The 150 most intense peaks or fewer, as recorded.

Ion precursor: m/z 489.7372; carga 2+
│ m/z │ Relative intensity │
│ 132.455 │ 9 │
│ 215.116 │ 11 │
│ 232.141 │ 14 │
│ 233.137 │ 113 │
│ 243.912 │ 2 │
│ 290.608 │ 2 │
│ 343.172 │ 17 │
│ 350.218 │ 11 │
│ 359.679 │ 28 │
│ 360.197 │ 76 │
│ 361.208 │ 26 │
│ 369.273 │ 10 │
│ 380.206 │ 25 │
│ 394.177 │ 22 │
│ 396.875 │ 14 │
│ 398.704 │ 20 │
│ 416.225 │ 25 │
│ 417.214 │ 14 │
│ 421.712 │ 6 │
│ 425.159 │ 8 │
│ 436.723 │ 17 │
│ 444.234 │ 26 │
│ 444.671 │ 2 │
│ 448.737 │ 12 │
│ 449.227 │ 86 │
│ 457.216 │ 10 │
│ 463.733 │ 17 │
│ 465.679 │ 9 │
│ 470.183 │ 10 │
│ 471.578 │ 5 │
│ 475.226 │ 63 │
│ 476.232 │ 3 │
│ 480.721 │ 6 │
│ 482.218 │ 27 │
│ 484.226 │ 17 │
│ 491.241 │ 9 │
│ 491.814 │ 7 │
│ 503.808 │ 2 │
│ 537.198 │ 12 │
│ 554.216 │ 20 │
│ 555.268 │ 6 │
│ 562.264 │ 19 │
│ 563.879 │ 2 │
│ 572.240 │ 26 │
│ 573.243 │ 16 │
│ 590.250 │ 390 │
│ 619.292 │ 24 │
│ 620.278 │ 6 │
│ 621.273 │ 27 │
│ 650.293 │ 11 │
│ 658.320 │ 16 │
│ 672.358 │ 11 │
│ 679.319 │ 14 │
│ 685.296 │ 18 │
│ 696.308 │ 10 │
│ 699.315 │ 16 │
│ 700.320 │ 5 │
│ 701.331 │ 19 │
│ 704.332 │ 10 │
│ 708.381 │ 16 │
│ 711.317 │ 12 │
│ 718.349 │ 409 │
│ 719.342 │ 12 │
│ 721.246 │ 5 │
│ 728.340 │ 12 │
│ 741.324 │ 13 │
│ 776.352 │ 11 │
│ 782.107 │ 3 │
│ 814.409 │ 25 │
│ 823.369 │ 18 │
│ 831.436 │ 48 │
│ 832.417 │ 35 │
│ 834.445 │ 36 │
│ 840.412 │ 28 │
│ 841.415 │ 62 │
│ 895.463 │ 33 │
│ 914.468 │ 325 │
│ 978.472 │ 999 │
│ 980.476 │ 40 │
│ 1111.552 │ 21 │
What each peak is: 232.141 y2 +GR, 360.197 y3 +Q, 475.226 y4 +D, 590.250 y5 +D, 718.349 y6 +K, 359.679 y6^2+, 831.436 y7 +L, 416.225 y7^2+, 215.116 y2-NH3, 343.172 y3-NH3, 457.216 y4-H2O, 572.240 y5-H2O, 701.331 y6-NH3, 814.409 y7-NH3, 978.472 precursor, 476.232 y4 M+1, 573.243 y5-H2O M+1
Proposed peptide: M[Oxidation]LKDDQGR, probability 0.99
Modified residues: oxidation on M1; Precursor mass error: -0.2 ppm; Intensity explained: 60%; Backbone bonds with an ion: 6 of 7; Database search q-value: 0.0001

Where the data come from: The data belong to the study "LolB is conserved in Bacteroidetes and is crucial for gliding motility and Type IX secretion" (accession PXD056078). The sample was obtained from Flavobacterium johnsoniae. Cleavage enzyme: trypsin. Acquired on timsTOF Pro.